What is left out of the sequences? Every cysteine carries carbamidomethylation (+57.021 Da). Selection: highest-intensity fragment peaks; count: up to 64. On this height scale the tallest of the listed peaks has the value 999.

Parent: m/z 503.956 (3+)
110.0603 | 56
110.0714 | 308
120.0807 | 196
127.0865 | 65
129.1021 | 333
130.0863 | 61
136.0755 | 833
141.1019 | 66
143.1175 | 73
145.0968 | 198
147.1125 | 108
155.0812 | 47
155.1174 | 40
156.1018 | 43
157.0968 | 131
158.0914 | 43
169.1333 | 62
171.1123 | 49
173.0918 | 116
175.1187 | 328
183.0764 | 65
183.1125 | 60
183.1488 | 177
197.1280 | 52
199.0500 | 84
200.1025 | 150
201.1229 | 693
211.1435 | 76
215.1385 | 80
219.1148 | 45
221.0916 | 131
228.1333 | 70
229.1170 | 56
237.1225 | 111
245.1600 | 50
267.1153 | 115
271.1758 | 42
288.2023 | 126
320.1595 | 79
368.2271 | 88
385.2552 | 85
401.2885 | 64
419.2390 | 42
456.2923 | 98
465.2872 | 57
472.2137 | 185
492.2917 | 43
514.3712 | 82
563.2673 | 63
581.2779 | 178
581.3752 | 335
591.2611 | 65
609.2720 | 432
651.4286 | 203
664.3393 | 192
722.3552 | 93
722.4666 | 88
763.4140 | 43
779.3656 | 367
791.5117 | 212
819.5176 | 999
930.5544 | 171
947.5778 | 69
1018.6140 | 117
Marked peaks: 175.1187 y1 +R, 288.2023 y2 +L, 401.2885 y3 +I, 514.3712 y4 +L, 651.4286 y5 +H, 722.4666 y6 +A, 819.5176 y7 +P, 947.5778 y8 +Q, 1018.6140 y9 +A, 173.0918 b2 +AT, 158.0914 y1-NH3, 271.1758 y2-NH3, 930.5544 y8-NH3, 155.0812 b2-H2O, 145.0968 a2, 228.1333 int. GVA, 320.1595 int. YGV, 419.2390 int. PAHL, 110.0714 imm. H, 136.0755 imm. Y
ID: ATYGVAQPAHLILR, 0.99
Elemental formula: C69H112N20O18
Share of listed intensity explained: 41%
Cleavages seen: 10 of 13
Neutral mass: 1508.846 Da

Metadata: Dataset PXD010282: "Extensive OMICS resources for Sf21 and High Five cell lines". The study's record names Spodoptera frugiperda and Trichoplusia ni. Sample conditions: strain: Sf21; material: cells; extract: tryptic peptides, high pH reversed-phase prefractionated; method: MaxQuant Andromeda peak list, HCD FTMS. The peptides result from digestion with trypsin. Charge deconvolution was applied to those fragments whose charge was readable.